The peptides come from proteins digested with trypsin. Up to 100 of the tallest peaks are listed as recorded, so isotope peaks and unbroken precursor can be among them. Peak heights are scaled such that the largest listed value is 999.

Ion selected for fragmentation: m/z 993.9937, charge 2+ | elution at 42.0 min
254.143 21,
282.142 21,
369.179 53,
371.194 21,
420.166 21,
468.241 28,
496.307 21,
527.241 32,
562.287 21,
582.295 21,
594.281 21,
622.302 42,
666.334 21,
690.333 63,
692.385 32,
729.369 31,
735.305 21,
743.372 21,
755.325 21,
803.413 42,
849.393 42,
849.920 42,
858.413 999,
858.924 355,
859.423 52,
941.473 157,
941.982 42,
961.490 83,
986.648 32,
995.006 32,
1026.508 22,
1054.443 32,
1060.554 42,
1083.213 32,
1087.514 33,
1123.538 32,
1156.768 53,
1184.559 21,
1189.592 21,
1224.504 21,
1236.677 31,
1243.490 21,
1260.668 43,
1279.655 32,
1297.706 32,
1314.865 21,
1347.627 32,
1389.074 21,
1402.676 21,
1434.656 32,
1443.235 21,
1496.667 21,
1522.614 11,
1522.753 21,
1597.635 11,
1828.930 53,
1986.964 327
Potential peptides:
#1 ASLPPSSSAEVSAIQC(cam)NIR	99%
Mods: carbamidomethylation on C16; Explained intensity: 73%; Residues the ladder does not order: A1-S2, P4-S6, S12-A13, C16-R19
Peak identities:
254.143	b3-H2O
282.142	internal PPS
369.179	internal PPSS
527.241	internal PPSSSA
562.287	y4
622.302	b7-H2O
690.333	y5
803.413	y6
849.393	y16-H2O 2+
849.920	y16-NH3 2+
858.413	y16 2+
858.924	y16 2+ isotope
859.423	y16 2+ 2nd isotope
961.490	y8
1026.508	b11
1060.554	y9
1184.559	b13
1189.592	y10
1260.668	y11
1279.655	b14-H2O
1297.706	b14
1347.627	y12
1434.656	y13
1828.930	y17
1986.964	prec